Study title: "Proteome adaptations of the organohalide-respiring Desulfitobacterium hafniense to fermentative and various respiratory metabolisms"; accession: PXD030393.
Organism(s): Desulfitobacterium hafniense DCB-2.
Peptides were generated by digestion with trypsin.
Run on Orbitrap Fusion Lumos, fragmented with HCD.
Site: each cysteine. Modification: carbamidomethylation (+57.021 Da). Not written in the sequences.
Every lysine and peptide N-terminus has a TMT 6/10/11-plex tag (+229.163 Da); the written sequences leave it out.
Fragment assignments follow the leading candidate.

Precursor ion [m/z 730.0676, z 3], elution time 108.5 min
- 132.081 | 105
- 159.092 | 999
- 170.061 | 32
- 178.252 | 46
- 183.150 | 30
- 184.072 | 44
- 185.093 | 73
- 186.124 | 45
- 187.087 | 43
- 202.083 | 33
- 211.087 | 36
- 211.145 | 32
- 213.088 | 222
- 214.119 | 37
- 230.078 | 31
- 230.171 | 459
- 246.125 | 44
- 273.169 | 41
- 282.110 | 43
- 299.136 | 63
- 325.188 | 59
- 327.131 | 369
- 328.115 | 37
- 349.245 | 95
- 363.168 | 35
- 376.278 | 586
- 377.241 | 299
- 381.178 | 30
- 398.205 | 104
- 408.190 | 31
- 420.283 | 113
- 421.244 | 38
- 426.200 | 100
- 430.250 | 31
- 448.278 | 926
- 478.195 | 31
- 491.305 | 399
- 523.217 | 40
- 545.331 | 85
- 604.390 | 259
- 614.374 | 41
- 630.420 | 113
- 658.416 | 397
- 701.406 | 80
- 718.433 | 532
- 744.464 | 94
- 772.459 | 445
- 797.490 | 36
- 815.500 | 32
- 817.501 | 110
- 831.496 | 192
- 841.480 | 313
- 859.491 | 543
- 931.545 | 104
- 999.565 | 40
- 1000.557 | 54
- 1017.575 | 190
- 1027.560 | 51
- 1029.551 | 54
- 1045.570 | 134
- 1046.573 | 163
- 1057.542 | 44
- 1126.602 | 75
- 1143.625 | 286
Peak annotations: 159.09 immonium W, 183.15 int. PL-28, 184.07 int. NS-18, 185.09 int. PD-28, 186.12 int. NV-28, 202.08 int. NS, 211.15 int. PL, 213.09 int. PD, 214.12 int. NV, 230.08 int. DN, 230.17 cleaved tag, 325.19 int. PLN, 327.13 int. PDN, 349.25 a1, 376.28 y1, 377.24 b1, 420.28 a2, 426.20 int. PDNV, 448.28 b2, 491.31 y2, 545.33 b3, 604.39 y3, 630.42 a4, 658.42 b4, 701.41 y4-17, 718.43 y4, 744.46 a5, 772.46 b5, 817.50 y5, 831.50 a6, 841.48 b6-18, 859.49 b6, 931.55 y6, 1017.58 a7, 1027.56 b7-18, 1029.55 y7-17, 1045.57 b7, 1046.57 y7, 1126.60 y8-17, 1143.63 y8
First choice: FAPLNSWPDNVNLDK, high
Modified residues: only the fixed ones
Bond coverage: 14 of 14
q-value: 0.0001
Protein's organism: Desulfitobacterium hafniense
Observed mass: 2187.181 Da
Residues whose order the peaks leave open: none